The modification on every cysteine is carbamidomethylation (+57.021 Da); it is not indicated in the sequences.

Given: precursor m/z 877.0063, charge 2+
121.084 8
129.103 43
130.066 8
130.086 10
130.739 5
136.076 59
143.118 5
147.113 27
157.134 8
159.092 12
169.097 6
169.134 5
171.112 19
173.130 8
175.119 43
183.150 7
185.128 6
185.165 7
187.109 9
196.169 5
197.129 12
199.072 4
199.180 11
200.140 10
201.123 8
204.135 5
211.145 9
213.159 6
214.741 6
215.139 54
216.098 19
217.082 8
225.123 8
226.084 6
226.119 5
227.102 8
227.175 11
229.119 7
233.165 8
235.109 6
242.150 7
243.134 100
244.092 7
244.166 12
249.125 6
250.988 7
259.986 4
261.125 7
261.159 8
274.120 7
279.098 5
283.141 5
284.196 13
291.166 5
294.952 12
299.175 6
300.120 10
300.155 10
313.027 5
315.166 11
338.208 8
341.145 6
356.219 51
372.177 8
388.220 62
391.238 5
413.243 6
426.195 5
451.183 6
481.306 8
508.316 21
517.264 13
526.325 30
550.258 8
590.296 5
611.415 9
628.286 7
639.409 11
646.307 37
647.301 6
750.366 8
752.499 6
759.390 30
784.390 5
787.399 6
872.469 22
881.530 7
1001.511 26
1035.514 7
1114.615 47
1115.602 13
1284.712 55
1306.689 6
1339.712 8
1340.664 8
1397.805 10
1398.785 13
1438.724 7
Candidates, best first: {"ELLLGLLELIEEPSGK": "99%"}
PTMs: none | Chemical formula: C80H137N17O26 | Theoretical neutral mass: 1751.9921 Da | Share of listed intensity explained: 59% | Bonds covered: 14 of 15 | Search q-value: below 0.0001 | Protein: Glomulin (GLMN, Q92990) | Taxon: Homo sapiens | Precursor neutral mass: 1751.998 Da | Order taken from the database: E1-L2
Annotated peaks: y1-H2O at 129.10, y1-NH3 at 130.09, internal-LG-CO at 143.12, y1 at 147.11, internal-LG at 171.11, y2-NH3 at 187.11, internal-LL-CO at 199.18, y2 at 204.14, a2 at 215.14, b2-H2O at 225.12, internal-EP at 227.10, internal-LL at 227.18, b2 at 243.13, internal-LLG at 284.20, y3 at 291.17, b3-H2O at 338.21, b3 at 356.22, internal-IEE at 372.18, y4 at 388.22, internal-GLLE at 413.24, b5-H2O at 508.32, y5 at 517.26, b5 at 526.33, a6 at 611.42, y6-H2O at 628.29, b6 at 639.41, y6 at 646.31, b7 at 752.50, y7 at 759.39, y8 at 872.47, b8 at 881.53, y9 at 1001.51, y10 at 1114.62, y12 at 1284.71, y13 at 1397.81

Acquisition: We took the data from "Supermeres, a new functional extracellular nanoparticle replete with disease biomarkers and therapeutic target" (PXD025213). The sample was sourced from Homo sapiens. The digesting enzyme was trypsin. The instrument was Q Exactive Plus, and the fragmentation method was HCD.